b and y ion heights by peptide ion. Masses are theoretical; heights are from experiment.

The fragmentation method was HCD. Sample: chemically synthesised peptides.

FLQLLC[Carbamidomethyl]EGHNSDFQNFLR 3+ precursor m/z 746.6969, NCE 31
175.119 27 y1
261.160 54 b2
288.203 10 y2
389.218 62 b3
435.271 13 y3
502.302 15 b4
549.314 26 y4
639.305 23 y10(2+)
667.815 23 y11(2+)
677.373 20 y5
732.337 19 y12(2+)
812.352 87 y13(2+)
824.441 47 y6
868.894 100 y14(2+)
925.436 87 y15(2+)
939.468 22 y7
989.465 38 y16(2+)
1026.500 40 y8
1046.007 10 y17(2+)
1140.543 61 y9
1277.602 14 y10
1334.624 20 y11
1463.666 10 y12
1623.697 5 y13
1736.781 1 y14

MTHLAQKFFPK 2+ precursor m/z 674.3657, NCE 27
147.113 12 y1
244.166 82 y2
370.154 38 b3
391.234 16 y3
479.252 3 b8(2+)
483.238 20 b4
538.302 7 y4
552.787 5 b9(2+)
554.276 14 b5
558.322 100 y9(2+)
601.313 9 b10(2+)
608.846 18 y10(2+)
682.334 9 b6
794.456 15 y6
810.429 7 b7
865.493 50 y7
957.497 14 b8
978.577 31 y8
1104.566 52 b9
1115.636 7 y9

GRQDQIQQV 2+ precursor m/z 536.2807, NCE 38
118.086 8 y1
214.130 5 b2
246.145 7 y2
293.141 6 b5(2+)
342.188 4 b3
349.683 2 b6(2+)
457.215 54 b4
585.274 100 b5
698.358 37 b6
826.417 33 b7
954.475 4 b8

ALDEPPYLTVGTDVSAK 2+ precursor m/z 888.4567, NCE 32
147.113 5 y1
185.128 10 b2
218.150 6 y2
300.155 19 b3
305.182 7 y3
404.250 7 y4
429.198 3 b4
519.277 2 y5
526.251 1 b5
620.325 2 y6
625.835 7 y12(2+)
674.361 100 y13(2+)
677.346 15 y7
776.415 8 y8
786.367 1 b7
877.463 16 y9
899.451 2 b8
990.547 9 y10
1153.610 5 y11
1250.663 20 y12
1347.715 23 y13
1591.785 1 y15

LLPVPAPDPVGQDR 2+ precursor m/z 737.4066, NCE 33
175.119 5 y1
227.175 19 b2
324.228 20 b3
393.691 2 y7(2+)
423.297 3 b4
442.217 52 y8(2+)
475.226 3 y4
477.736 7 y9(2+)
526.262 54 y10(2+)
574.294 1 y5
575.796 3 y11(2+)
624.323 3 y12(2+)
671.347 78 y6
680.865 1 y13(2+)
786.374 3 y7
883.427 39 y8
954.464 7 y9
1051.517 100 y10
1150.585 4 y11
1247.638 15 y12

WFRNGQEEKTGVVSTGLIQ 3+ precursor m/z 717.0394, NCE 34
147.076 100 y1
260.160 24 y2
331.164 1 b5(2+)
430.266 2 y4
490.256 6 b3
588.283 4 b9(2+)
604.299 3 b4
661.320 2 b5
667.318 7 b11(2+)
716.852 13 b12(2+)
766.386 7 b13(2+)
789.379 9 b6
809.902 4 b14(2+)
830.431 5 y16(2+)
860.426 3 b15(2+)
888.937 8 b16(2+)
918.422 10 b7
945.479 7 b17(2+)
1002.021 3 b18(2+)
1047.464 20 b8
1175.559 6 b9
1276.607 2 b10
1333.628 3 b11
1432.697 2 b12
1531.765 2 b13

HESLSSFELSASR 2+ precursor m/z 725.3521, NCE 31
175.119 5 y1
262.151 2 y2
267.109 77 b2
333.188 1 y3
354.141 13 b3
420.220 5 y4
467.225 6 b4
533.304 10 y5
554.257 4 b5
638.296 1 b12(2+)
641.289 1 b6
662.347 5 y6
788.357 1 b7
809.415 10 y7
896.447 18 y8
917.400 4 b8
983.479 37 y9
1030.484 1 b9
1096.563 19 y10
1183.595 100 y11
1312.638 45 y12

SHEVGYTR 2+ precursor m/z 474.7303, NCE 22
175.119 3 y1
225.098 89 b2
276.167 1 y2
354.141 38 b3
431.214 31 y7(2+)
439.230 3 y3
453.209 18 b4
496.251 33 y4
510.231 2 b5
595.320 46 y5
673.294 2 b6
724.362 100 y6
774.342 1 b7

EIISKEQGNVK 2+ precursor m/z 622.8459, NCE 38
147.113 31 y1
243.134 80 b2
246.181 11 y2
360.224 4 y3
401.725 15 y7(2+)
417.246 26 y4
445.241 37 y8(2+)
501.783 20 y9(2+)
545.304 24 y5
558.325 4 y10(2+)
674.347 55 y6
802.442 40 y7
889.474 100 y8
1002.558 50 y9

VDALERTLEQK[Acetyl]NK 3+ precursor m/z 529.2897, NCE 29
147.113 3 y1
215.103 17 b2
261.156 3 y2
286.140 5 b3
431.261 2 y3
529.801 6 y8(2+)
559.320 4 y4
594.323 23 y9(2+)
650.865 21 y10(2+)
686.383 90 y11(2+)
688.362 3 y5
743.897 100 y12(2+)

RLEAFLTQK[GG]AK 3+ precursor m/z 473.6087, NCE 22
147.113 5 y1
218.150 12 y2
294.677 4 y4(2+)
309.174 3 b5(2+)
345.201 30 y5(2+)
365.716 9 b6(2+)
399.235 2 b3
401.743 11 y6(2+)
416.240 19 b7(2+)
460.288 28 y3
470.272 26 b4
475.277 1 y7(2+)
588.346 42 y4
601.338 9 b9(2+)
617.341 100 b5
636.857 2 b10(2+)
689.394 74 y5
730.425 54 b6
802.478 11 y6
831.472 9 b7
959.531 3 b8

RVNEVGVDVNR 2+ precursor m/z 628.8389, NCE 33
175.119 34 y1
256.177 2 b2
289.162 3 y2
370.220 5 b3
388.230 88 y3
499.262 15 b4
503.257 3 y4
598.331 10 b5
655.352 10 b6
659.347 12 y6
754.421 10 b7
758.416 15 y7
869.448 100 b8
887.458 3 y8
968.516 10 b9
1001.501 12 y9
1082.559 12 b10
1100.569 15 y10

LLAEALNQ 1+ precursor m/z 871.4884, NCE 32
147.076 18 y1
227.175 50 b2
261.119 62 y2
298.213 53 b3
374.203 9 y3
427.255 43 b4
445.241 10 y4
498.292 100 b5
574.283 2 y5
611.376 21 b6
645.320 4 y6
725.419 8 b7